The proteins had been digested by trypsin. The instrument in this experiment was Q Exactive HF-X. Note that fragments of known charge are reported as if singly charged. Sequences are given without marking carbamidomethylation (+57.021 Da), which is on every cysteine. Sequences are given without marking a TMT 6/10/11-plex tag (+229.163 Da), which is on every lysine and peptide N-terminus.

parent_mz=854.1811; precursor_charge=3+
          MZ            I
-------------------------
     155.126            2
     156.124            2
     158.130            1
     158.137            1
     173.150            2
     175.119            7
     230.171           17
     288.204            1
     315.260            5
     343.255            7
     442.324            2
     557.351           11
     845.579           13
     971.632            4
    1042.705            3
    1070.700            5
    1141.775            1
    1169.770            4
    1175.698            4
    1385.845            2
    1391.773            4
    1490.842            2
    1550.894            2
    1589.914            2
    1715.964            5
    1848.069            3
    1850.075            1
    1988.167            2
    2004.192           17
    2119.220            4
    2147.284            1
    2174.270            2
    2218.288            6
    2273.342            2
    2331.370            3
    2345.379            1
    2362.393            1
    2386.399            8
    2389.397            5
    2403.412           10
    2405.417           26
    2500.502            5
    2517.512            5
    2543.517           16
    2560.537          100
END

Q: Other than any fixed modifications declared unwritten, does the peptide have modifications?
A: The answer is no.

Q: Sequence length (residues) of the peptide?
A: Peptide length = 17 residues.

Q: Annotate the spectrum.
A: 175.119 -> y1 | 288.204 -> y2 | 845.579 -> y5 | 1175.698 -> y8 | 1391.773 -> y10 | 1490.842 -> y11 | 1589.914 -> y12 | 2004.192 -> y14 | 2119.220 -> y15 | 2218.288 -> y16 | 343.255 -> b1 | 442.324 -> b2 | 557.351 -> b3 | 971.632 -> b5 | 1070.700 -> b6 | 1169.770 -> b7 | 1385.845 -> b9 | 1715.964 -> b12 | 2174.270 -> b14 | 2273.342 -> b15 | 315.260 -> a1 | 1042.705 -> a6 | 1141.775 -> a7 | 2560.537 -> parent | 230.171 -> intact tag

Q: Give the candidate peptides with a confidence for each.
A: IVDGKVVSETNDTKVLR [very strong]